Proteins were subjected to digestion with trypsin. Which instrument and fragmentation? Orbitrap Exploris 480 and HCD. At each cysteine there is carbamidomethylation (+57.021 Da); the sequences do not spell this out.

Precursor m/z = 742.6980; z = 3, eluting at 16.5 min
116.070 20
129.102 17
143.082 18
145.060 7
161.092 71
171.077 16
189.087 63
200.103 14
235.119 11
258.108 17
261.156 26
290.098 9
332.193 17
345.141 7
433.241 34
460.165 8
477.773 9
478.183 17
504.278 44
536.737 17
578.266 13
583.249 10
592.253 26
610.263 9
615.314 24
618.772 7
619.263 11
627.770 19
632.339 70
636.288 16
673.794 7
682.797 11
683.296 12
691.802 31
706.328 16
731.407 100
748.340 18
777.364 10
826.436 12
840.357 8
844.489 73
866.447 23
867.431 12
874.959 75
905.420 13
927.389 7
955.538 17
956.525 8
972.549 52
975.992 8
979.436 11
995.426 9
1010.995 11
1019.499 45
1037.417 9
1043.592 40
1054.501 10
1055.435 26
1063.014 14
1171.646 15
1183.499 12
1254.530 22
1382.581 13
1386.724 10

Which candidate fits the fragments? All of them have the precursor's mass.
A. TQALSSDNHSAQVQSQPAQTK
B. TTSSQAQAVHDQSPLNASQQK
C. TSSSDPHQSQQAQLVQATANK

C, which is TSSSDPHQSQQAQLVQATANK.

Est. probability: 99%
Fragment assignments: 261.16 -> y2; 332.19 -> y3; 433.24 -> y4; 504.28 -> y5; 632.34 -> y6; 731.41 -> y7; 844.49 -> y8; 972.55 -> y9; 1043.59 -> y10; 1171.65 -> y11; 1386.72 -> y13; 826.44 -> y15++; 874.96 -> y16++; 975.99 -> y18++; 1019.50 -> y19++; 1063.01 -> y20++; 189.09 -> b2; 478.18 -> b5; 840.36 -> b8; 927.39 -> b9; 1055.44 -> b10; 1183.50 -> b11; 592.25 -> b11++; 1254.53 -> b12; 627.77 -> b12++; 1382.58 -> b13; 691.80 -> b13++; 748.34 -> b14++; 129.10 -> y1-H2O; 615.31 -> y6-NH3; 955.54 -> y9-NH3; 477.77 -> y9-H2O++; 866.45 -> y16-NH3++; 1011.00 -> y19-NH3++; 1054.50 -> y20-NH3++; 171.08 -> b2-H2O; 258.11 -> b3-H2O; 345.14 -> b4-H2O; 460.17 -> b5-H2O; 1037.42 -> b10-H2O; 583.25 -> b11-H2O++; 618.77 -> b12-H2O++; 619.26 -> b12-NH3++; 682.80 -> b13-H2O++; 683.30 -> b13-NH3++; 161.09 -> a2; 200.10 -> int. QA; 235.12 -> int. PH; 290.10 -> int. SSD; 578.27 -> int. PHQSQ; 706.33 -> int. PHQSQQ